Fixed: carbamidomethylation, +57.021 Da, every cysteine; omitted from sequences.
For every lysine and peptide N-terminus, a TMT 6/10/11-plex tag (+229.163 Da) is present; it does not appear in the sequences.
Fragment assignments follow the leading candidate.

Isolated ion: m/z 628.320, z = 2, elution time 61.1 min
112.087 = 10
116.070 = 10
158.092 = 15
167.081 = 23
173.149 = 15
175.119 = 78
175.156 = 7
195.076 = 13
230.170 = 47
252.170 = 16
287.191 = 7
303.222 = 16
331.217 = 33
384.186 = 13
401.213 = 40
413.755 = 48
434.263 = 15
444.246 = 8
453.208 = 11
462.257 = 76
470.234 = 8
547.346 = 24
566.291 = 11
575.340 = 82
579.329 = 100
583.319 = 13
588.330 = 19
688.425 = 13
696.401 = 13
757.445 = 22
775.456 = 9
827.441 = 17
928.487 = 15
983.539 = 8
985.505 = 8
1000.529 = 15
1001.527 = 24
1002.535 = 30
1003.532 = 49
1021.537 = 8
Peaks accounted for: 175.119 [y1 +R], 401.213 [y3 +PE], 331.217 [b1 +T], 462.257 [b2 +M], 575.340 [b3 +I], 688.425 [b4 +I], 158.092 [y1-NH3], 384.186 [y3-NH3], 470.234 [y4-H3PO4], 583.319 [y5-H3PO4], 696.401 [y6-H3PO4], 827.441 [y7-H3PO4], 444.246 [b2-H2O], 757.445 [b5-H3PO4], 983.539 [b7-H3PO4], 303.222 [a1], 434.263 [a2], 547.346 [a3], 579.329 [p-H3PO4(2+)], 112.087 [imm. R-NH3], 230.170 [cleaved tag]
Likeliest peptide: TMIIS[Phospho]PER (near certain)
Elemental formula: C48[13C]4H92N12[15N]O18PS; Theoretical neutral mass: 1254.6246 Da; Source protein: Splicing factor 3B subunit 1 (SF3B1, O75533); Residues: 125-132; Species: Homo sapiens; Measured neutral mass: 1254.625 Da

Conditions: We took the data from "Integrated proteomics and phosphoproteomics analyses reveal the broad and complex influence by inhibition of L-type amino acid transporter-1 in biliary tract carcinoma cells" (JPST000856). Sample organism: Homo sapiens. Sample details: strain: HuCCT1; material: biliary tract cancer cells; extract: IMAC phosphopeptide enrichment. The protease used was trypsin. MS/MS acquired on Q Exactive.